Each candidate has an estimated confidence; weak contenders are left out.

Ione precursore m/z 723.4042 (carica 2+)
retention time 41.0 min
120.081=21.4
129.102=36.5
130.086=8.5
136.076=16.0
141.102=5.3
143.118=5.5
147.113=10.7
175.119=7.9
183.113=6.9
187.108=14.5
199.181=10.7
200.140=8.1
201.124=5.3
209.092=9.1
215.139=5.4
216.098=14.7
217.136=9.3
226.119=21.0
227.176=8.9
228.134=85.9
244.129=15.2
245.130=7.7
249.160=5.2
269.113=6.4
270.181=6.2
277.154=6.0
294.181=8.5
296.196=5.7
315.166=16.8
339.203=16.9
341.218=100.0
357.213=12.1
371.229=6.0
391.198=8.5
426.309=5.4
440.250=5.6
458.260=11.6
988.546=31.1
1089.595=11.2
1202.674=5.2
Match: N[+0.9840]KLTPLDQQLFK
Match confidence: 0.90
Mods: deamidation on N1 | Chemical formula: C66H108N16O20 | Calculated monoisotopic mass: 1444.7926 Da | Mass error: +0.9 ppm | Matched intensity: 37% | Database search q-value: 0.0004 | Protein match: Glycine N-acyltransferase-like protein Keg1 (Keg1, Q9DCY0) | Location: 157-168 | Organism: Mus musculus
Ion assignments: 129.102 (y1-H2O) | 988.546 (y8) | 120.081 (immonium F) | 226.119 (b2-H2O) | 339.203 (b3-H2O) | 244.129 (b2) | 357.213 (b3) | 458.260 (b4) | 1089.595 (y9) | 147.113 (y1) | 130.086 (y1-NH3) | 294.181 (y2) | 277.154 (y2-NH3) | 440.250 (b4-H2O) | 1202.674 (y10)

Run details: Origin (species): Mus musculus. Sample conditions: material: kidney mitochondrial membranes; genotype: wild type; health: healthy; time: age 4-5 weeks. The digesting enzyme was trypsin. Fragmentation by HCD; spectra measured on Q Exactive HF.